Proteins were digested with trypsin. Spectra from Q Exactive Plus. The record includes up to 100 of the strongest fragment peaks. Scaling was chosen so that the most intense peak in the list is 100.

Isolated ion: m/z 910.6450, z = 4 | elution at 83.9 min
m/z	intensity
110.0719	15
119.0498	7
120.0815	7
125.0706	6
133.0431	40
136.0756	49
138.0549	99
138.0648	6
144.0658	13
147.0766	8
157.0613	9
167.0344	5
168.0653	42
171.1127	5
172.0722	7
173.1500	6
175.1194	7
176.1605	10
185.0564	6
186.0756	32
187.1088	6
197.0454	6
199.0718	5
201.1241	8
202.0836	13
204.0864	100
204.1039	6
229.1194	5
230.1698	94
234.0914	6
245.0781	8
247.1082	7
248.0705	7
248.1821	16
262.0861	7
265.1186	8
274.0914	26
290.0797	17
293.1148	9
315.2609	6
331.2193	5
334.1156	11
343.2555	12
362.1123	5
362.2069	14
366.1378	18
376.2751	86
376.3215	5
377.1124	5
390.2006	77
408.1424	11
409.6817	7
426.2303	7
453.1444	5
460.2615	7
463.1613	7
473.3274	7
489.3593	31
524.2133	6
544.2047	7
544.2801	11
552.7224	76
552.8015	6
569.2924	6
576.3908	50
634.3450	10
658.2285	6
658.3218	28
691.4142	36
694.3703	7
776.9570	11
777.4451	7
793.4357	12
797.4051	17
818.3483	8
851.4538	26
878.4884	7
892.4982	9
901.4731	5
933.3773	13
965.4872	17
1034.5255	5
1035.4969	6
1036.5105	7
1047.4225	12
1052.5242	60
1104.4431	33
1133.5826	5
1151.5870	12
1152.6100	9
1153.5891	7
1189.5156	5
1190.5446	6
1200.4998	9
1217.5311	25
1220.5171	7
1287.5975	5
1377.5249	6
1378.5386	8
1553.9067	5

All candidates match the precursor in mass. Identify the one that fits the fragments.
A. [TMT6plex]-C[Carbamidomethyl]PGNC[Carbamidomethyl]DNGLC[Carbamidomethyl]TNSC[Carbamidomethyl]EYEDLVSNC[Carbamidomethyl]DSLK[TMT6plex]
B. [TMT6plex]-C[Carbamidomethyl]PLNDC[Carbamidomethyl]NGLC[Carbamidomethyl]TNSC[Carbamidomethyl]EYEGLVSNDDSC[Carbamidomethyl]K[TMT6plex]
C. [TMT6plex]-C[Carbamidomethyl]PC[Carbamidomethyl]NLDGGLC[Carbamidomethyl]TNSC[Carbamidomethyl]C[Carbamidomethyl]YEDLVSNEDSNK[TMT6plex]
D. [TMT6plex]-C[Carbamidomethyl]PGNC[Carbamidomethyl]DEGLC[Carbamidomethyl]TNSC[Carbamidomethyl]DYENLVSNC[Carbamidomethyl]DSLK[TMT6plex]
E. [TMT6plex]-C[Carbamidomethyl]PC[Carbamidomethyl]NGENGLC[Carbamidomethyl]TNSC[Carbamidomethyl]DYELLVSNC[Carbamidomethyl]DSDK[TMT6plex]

Option A, [TMT6plex]-C[Carbamidomethyl]PGNC[Carbamidomethyl]DNGLC[Carbamidomethyl]TNSC[Carbamidomethyl]EYEDLVSNC[Carbamidomethyl]DSLK[TMT6plex]. The b and y ions that match come to 17 for A, 2 for B, 2 for C, 14 for D and 3 for E.

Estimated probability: 0.99
Fragment annotation: {"imm. C(cam)": 133.04, "imm. Y": 136.08, "tag ion": 230.17, "internal NSC[Carbamidomethyl]": 362.11, "a1": 362.21, "y1": 376.28, "internal SC[Carbamidomethyl]E": 377.11, "b1": 390.20, "internal YED": 408.14, "y5^2": 426.23, "internal C[Carbamidomethyl]EY": 453.14, "internal C[Carbamidomethyl]TNS": 463.16, "y2": 489.36, "b3": 544.28, "y3": 576.39, "internal PGNC[Carbamidomethyl]DN": 658.23, "b4": 658.32, "y4": 691.41, "b5": 818.35, "y5": 851.45, "b6": 933.38, "y6": 965.49, "y7-18": 1034.53, "y7-17": 1035.50, "b7": 1047.42, "y7": 1052.52, "b8": 1104.44, "y8-18": 1133.58, "y8": 1151.59, "b9-17": 1200.50, "b9": 1217.53}